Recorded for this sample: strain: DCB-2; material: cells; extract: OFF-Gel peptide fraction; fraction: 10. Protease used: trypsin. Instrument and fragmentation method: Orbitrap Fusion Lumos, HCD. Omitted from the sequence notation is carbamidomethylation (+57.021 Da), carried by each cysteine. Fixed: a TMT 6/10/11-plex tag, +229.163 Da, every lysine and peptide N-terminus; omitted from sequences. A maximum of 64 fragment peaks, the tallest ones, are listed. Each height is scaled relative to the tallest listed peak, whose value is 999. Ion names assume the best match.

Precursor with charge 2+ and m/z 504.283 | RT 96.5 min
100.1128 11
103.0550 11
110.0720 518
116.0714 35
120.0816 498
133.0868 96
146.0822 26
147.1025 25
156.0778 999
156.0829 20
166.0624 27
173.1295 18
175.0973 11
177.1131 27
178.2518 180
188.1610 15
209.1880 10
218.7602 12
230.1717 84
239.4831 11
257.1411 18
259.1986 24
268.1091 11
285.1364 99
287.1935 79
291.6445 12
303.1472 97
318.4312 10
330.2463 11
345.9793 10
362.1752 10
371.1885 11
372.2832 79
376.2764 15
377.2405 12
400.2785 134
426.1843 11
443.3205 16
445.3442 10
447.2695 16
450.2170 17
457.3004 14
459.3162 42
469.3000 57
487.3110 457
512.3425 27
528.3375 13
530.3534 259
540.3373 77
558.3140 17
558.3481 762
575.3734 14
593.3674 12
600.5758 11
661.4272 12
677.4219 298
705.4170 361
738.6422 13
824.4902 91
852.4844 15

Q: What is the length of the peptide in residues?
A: A total of 7 residues.

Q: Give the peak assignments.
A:
  156.08 y1
  303.15 y2
  450.22 y3
  287.19 b1
  400.28 b2
  487.31 b3
  558.35 b4
  705.42 b5
  852.48 b6
  285.14 y2-H2O
  469.30 b3-H2O
  540.34 b4-H2O
  259.20 a1
  372.28 a2
  459.32 a3
  530.35 a4
  677.42 a5
  824.49 a6
  110.07 imm. H
  120.08 imm. F
  230.17 tag ion

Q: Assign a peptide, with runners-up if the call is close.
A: GLSAFFH [firm]

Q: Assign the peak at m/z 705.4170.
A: Assignment for m/z 705.4170: b5, i.e. the first 5 residues (GLSAF), charge 1+.

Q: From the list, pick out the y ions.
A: y1, y2 and y3.

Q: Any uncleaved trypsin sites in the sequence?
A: None.